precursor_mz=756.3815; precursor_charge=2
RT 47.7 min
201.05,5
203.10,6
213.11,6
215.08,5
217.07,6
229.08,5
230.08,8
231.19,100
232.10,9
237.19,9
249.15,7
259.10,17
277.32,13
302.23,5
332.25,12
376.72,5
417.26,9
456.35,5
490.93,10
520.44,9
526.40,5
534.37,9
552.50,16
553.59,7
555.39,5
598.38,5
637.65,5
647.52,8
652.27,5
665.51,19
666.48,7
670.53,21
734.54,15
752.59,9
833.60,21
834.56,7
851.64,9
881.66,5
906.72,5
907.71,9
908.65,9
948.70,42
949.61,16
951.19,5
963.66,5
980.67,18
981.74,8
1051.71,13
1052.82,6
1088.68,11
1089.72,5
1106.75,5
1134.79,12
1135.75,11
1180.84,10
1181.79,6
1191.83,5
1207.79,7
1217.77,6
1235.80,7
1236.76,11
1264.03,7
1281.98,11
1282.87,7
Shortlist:
  VHTTLLSVEAETPD - 0.99
Mods: none
Molecular formula: C65H106N16O25
Theoretical neutral mass: 1510.7515 Da
Precursor error: -2.0 ppm
Share of listed intensity explained: 49%
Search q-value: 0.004
Order not shown by the fragments: V1-H2, T3-L5, P13-D14
Annotation:
201.05,5 "unassigned"
203.10,6 "unassigned"
213.11,6 "y2-H2O"
215.08,5 "unassigned"
217.07,6 "unassigned"
229.08,5 "unassigned"
230.08,8 "unassigned"
231.19,100 "y2"
232.10,9 "unassigned"
237.19,9 "b2"
249.15,7 "unassigned"
259.10,17 "unassigned"
277.32,13 "unassigned"
302.23,5 "unassigned"
332.25,12 "y3"
376.72,5 "unassigned"
417.26,9 "unassigned"
456.35,5 "unassigned"
490.93,10 "b9++"
520.44,9 "unassigned"
526.40,5 "unassigned"
534.37,9 "b5-H2O"
552.50,16 "b5"
553.59,7 "b5 13C"
555.39,5 "unassigned"
598.38,5 "unassigned"
637.65,5 "a6"
647.52,8 "b6-H2O"
652.27,5 "unassigned"
665.51,19 "b6"
666.48,7 "b6 13C"
670.53,21 "unassigned"
734.54,15 "b7-H2O"
752.59,9 "b7"
833.60,21 "b8-H2O"
834.56,7 "b8-H2O 13C"
851.64,9 "b8"
881.66,5 "unassigned"
906.72,5 "unassigned"
907.71,9 "unassigned"
908.65,9 "unassigned"
948.70,42 "unassigned"
949.61,16 "unassigned"
951.19,5 "unassigned"
963.66,5 "b9-NH3"
980.67,18 "b9"
981.74,8 "b9 13C"
1051.71,13 "b10"
1052.82,6 "b10 13C"
1088.68,11 "unassigned"
1089.72,5 "unassigned"
1106.75,5 "unassigned"
1134.79,12 "unassigned"
1135.75,11 "unassigned"
1180.84,10 "b11"
1181.79,6 "b11 13C"
1191.83,5 "unassigned"
1207.79,7 "unassigned"
1217.77,6 "unassigned"
1235.80,7 "unassigned"
1236.76,11 "unassigned"
1264.03,7 "unassigned"
1281.98,11 "unassigned"
1282.87,7 "unassigned"

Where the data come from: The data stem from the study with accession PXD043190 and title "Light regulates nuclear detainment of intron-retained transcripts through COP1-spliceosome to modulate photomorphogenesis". Species of origin: Arabidopsis thaliana. Sample details: genotype: DCS4 overexpression (Flag tag); treatment: immunoprecipitation bait DCS4 (Flag tag). Protein digestion was performed with trypsin. Instrument and fragmentation method: Orbitrap Fusion, HCD. Low-resolution MS/MS; allow 0.5 m/z on fragment masses.